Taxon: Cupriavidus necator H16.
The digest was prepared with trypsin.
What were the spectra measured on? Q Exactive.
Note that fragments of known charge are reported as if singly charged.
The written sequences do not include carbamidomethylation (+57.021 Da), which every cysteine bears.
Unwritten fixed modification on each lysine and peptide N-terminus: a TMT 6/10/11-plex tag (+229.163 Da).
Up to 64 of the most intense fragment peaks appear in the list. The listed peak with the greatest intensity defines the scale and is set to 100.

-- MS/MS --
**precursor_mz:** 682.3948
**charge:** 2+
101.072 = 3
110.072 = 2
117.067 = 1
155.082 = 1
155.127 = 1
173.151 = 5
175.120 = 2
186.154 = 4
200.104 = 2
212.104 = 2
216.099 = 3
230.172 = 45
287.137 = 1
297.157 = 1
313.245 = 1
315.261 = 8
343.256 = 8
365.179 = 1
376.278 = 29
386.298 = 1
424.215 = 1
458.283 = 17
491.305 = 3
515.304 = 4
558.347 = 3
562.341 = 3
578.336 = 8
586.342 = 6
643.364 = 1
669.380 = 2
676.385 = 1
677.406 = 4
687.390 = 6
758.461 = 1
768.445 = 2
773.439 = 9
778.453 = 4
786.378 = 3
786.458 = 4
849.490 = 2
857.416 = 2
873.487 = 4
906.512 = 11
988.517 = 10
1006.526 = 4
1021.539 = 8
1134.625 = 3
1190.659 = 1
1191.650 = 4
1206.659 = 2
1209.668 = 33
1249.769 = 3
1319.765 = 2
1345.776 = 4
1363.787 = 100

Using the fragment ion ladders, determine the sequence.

In neutral form, the 2+ precursor at m/z 682.3948 has a mass of 1362.775 Da.

For the y series, read from the C-terminus and start from water plus a proton (19.018):
y1 376.278: +357.260 = K(+229.16)
y2 491.305: +115.027 = D
y3 578.336: +87.031 = S
y4 677.406: +99.070 = V
y5 778.453: +101.047 = T
y6 849.490: +71.037 = A
y7 906.512: +57.022 = G
y8 1021.539: +115.027 = D
The last y ion falls 342.24 short of MH+, which corresponds to L/I with the terminal +229.16

b series, N-terminal residue first, counted from a proton (1.007):
b1 343.256: +342.249 = L/I with the terminal +229.16
b2 458.283: +115.027 = D
b3 515.304: +57.021 = G
b4 586.342: +71.038 = A
b5 687.390: +101.048 = T
b6 786.458: +99.068 = V
b7 873.487: +87.029 = S
b8 988.517: +115.030 = D
MH+ minus water minus the last b ion: 357.25 = K(+229.16)

The peptide IDGATVSDK is the match, with a theoretical mass of 1362.776 Da. Caveat: nothing in these steps tells L from I.

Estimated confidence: almost certain
Ions assigned: 1363.787 [parent], 230.172 [cleaved tag], 376.278 [y1], 458.283 [b2], 906.512 [y7], 988.517 [b8], 578.336 [y3], 1021.539 [y8], 315.261 [a1], 343.256 [b1], 687.390 [b5], 586.342 [b4], 873.487 [b7], 778.453 [y5], 677.406 [y4], 786.458 [b6], 515.304 [b3], 558.347 [a4], 491.305 [y2], 768.445 [b6-H2O], 669.380 [b5-H2O], 849.490 [y6], 758.461 [a6]